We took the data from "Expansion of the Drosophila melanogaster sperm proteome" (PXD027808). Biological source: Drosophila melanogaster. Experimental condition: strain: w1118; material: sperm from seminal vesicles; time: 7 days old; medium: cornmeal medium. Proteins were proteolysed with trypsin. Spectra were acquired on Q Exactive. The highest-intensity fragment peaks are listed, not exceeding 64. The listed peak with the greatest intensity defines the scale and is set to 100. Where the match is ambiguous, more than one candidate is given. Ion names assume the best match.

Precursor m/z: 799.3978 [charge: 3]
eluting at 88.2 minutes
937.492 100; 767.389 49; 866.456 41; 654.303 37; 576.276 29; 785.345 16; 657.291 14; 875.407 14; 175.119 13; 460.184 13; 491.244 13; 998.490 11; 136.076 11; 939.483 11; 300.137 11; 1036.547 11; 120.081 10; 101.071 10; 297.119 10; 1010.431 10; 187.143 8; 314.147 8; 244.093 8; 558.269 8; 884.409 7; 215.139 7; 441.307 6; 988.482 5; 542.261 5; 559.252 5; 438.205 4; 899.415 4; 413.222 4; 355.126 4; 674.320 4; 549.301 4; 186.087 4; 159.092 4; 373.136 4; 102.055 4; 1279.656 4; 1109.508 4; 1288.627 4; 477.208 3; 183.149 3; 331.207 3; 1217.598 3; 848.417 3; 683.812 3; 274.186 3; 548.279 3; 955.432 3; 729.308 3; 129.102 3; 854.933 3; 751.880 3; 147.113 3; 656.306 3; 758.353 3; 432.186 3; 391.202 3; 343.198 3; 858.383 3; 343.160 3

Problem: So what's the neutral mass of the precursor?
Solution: Neutral mass = 3 × (m/z − 1.00728) = 2395.172 Da.

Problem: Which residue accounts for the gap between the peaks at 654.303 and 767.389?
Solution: The distance between the peaks is 113.086, which fits the residue mass of leucine or isoleucine (L/I), 113.084.

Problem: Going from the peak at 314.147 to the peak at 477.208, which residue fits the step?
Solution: The gap equals 163.061 and corresponds to tyrosine (Y), which has a residue mass of 163.063.

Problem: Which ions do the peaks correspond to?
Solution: y1 at 175.119 | y2 at 274.186 | y3 at 331.207 | y4 at 491.244 | y5 at 654.303 | y6 at 767.389 | y7 at 866.456 | y8 at 937.492 | y9 at 1036.547 | y11 at 1279.656 | b2 at 186.087 | b3 at 314.147 | b4 at 477.208 | b5 at 576.276 | b8 at 875.407 | b9 at 988.482 | b3-NH3 at 297.119 | b4-NH3 at 460.184 | b5-H2O at 558.269 | b5-NH3 at 559.252 | b6-NH3 at 656.306 | b8-NH3 at 858.383 | a1 at 101.071 | a5 at 548.279 | int. DQ at 244.093 | int. PMA at 300.137 | int. DQV at 343.160 | int. EDQ-H2O at 355.126 | int. EDQ at 373.136 | int. PMAI at 413.222 | int. PMAIE at 542.261 | int. PMAIED at 657.291 | immonium E at 102.055 | immonium Y at 136.076

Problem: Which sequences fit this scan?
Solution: QGQYVPMAIEDQVAVIYC[Carbamidomethyl]GVR (confident, 99%)

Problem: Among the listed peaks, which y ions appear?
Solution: y1, y2, y3, y4, y5, y6, y7, y8, y9 and y11.

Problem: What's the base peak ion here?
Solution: Ion: y8. m/z: 937.492. Corresponds to the last 8 residues (AVIYCGVR), charge 1+.

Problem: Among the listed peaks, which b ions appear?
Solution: b2, b3, b4, b5, b8 and b9.